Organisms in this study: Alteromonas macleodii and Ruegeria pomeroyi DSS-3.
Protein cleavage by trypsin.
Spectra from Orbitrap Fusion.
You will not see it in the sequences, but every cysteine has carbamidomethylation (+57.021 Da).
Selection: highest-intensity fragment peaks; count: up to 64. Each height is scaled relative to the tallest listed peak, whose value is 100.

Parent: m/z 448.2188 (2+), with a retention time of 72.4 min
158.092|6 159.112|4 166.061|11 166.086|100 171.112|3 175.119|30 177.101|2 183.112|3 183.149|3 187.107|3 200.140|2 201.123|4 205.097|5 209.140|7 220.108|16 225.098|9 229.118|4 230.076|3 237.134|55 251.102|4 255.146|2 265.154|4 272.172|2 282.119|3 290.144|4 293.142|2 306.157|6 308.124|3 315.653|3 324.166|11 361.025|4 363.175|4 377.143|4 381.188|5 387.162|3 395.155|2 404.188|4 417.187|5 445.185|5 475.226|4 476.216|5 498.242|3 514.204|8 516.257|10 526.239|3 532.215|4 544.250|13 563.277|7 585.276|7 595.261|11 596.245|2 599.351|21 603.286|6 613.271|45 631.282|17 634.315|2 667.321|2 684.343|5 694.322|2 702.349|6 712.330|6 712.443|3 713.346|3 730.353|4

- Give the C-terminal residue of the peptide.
  Phenylalanine, symbol F.

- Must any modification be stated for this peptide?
  Negative.

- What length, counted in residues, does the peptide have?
  Residues: 8.

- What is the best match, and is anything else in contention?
  VHSGYSVF
Probability correct: 99%

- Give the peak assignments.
  SV-CO internal 159.112, y1 166.086, SV internal 187.107, a2 209.140, HS internal 225.098, b2 237.134, YS internal 251.102, y2 265.154, HSG internal 282.119, b3-H2O 306.157, SGY internal 308.124, b3 324.166, b4-H2O 363.175, b4 381.188, SGYS internal 395.155, HSGY internal 445.185, a5 516.257, b5-H2O 526.239, b5 544.250, a6 603.286, b6-H2O 613.271, b6 631.282, b7 730.353

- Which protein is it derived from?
  ATP synthase subunit beta (atpD, Q5LNP1, Ruegeria pomeroyi), residues 171 to 178.

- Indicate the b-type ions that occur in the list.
  b2, b3, b4, b5, b6 and b7.

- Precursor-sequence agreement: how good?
  The deviation from the calculated m/z of 448.2191 is -0.6 ppm.

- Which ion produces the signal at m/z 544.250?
  m/z 544.250, ion b5, the first 5 residues (VHSGY), charge 1+.